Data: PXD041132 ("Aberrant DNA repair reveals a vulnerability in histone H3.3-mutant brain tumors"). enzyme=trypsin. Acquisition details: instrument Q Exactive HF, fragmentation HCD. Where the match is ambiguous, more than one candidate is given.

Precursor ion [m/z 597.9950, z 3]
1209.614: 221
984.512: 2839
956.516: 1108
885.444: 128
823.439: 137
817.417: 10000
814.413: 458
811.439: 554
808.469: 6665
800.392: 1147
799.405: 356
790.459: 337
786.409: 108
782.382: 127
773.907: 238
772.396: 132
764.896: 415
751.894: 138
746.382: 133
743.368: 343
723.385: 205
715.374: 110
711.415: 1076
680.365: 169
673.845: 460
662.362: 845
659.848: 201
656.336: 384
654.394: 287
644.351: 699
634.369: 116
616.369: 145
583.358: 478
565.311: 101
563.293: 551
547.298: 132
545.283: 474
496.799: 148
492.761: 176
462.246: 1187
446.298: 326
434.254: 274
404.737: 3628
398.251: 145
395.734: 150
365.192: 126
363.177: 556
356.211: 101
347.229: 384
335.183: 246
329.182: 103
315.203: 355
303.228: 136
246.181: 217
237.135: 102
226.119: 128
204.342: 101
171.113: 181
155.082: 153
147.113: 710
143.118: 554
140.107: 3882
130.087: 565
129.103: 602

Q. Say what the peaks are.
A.
m/z 147.113: y1
m/z 246.181: y2
m/z 347.229: y3
m/z 446.298: y4
m/z 583.358: y5
m/z 654.394: y6
m/z 711.415: y7
m/z 356.211: y7^2
m/z 808.469: y8
m/z 404.737: y8^2
m/z 496.799: y9^2
m/z 811.439: y15^2
m/z 171.113: b2
m/z 398.251: b4
m/z 656.336: b6
m/z 743.368: b7
m/z 800.392: b8
m/z 984.512: b9
m/z 492.761: b9^2
m/z 1209.614: b12
m/z 673.845: b13^2
m/z 723.385: b14^2
m/z 773.907: b15^2
m/z 823.439: b16^2
m/z 129.103: y1-H2O
m/z 130.087: y1-NH3
m/z 790.459: y8-H2O
m/z 395.734: y8-H2O^2
m/z 782.382: b8-H2O
m/z 764.896: b15-H2O^2
m/z 143.118: a2
m/z 715.374: a7
m/z 772.396: a8
m/z 956.516: a9
m/z 155.082: internal PG
m/z 226.119: internal PGA
m/z 237.135: internal HV
m/z 329.182: internal SGK[Propionyl]
m/z 363.177: internal PGAH
m/z 365.192: internal GAHV
m/z 462.246: internal PGAHV
m/z 563.293: internal PGAHVT

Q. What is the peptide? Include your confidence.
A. AVAREESGK[Propionyl]PGAHVTVK
Confidence: 90%

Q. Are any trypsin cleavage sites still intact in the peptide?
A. Yes: after R4 (1 in all).

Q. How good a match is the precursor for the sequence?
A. That is an error of -0.4 ppm, since the calculated m/z is 597.9952.